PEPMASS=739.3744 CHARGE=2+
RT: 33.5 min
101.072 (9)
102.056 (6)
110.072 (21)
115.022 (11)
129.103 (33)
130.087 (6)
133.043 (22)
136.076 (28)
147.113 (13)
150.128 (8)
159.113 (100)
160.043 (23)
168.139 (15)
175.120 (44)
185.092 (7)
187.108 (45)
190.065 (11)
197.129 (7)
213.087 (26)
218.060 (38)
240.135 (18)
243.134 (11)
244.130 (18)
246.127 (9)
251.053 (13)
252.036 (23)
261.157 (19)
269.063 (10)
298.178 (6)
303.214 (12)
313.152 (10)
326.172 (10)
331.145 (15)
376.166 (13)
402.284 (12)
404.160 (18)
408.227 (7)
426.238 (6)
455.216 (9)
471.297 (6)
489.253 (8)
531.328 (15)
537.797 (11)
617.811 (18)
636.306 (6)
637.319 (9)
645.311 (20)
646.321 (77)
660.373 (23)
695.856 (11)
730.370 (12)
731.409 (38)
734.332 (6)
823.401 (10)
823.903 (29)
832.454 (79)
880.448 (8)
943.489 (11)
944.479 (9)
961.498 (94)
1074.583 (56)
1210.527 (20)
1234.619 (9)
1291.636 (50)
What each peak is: 175.120 y1, 303.214 y2, 402.284 y3, 531.328 y4, 660.373 y5, 731.409 y6, 832.454 y7, 961.498 y8, 1074.583 y9, 537.797 y9 2+, 1234.619 y10, 617.811 y10 2+, 1291.636 y11, 646.321 y11 2+, 695.856 y12 2+, 187.108 b2, 244.130 b3, 404.160 b4, 943.489 y8-H2O, 944.479 y8-NH3, 637.319 y11-H2O 2+, 159.113 a2, 376.166 a4, 730.370 precursor-H2O 2+, 190.065 GC(cam)-CO internal, 218.060 GC(cam) internal, 243.134 LE internal, 331.145 GC(cam)L internal, 102.056 immonium E, 133.043 immonium C(cam)
Proposed peptide: SVGC(cam)LETAEEVKR - confident, 99%
Theoretical neutral mass: 1476.7242 Da | Precursor mass error: +6.8 ppm | Share of listed intensity explained: 66% | Bonds covered: 12 of 12 | Organism: Homo sapiens | Cleavage: one end was not made by the enzyme | Order not shown by the fragments: none

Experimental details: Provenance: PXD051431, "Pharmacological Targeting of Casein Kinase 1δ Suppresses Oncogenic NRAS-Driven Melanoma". Sample source (organism): Homo sapiens. The sample: strain: SK-MEL-103; material: cells; treatment: bait: FLAG-S-NRAS Q61R; extract: tandem affinity purification (anti-FLAG then S-protein). The protease here was trypsin. Recorded with HCD fragmentation (instrument: Q Exactive).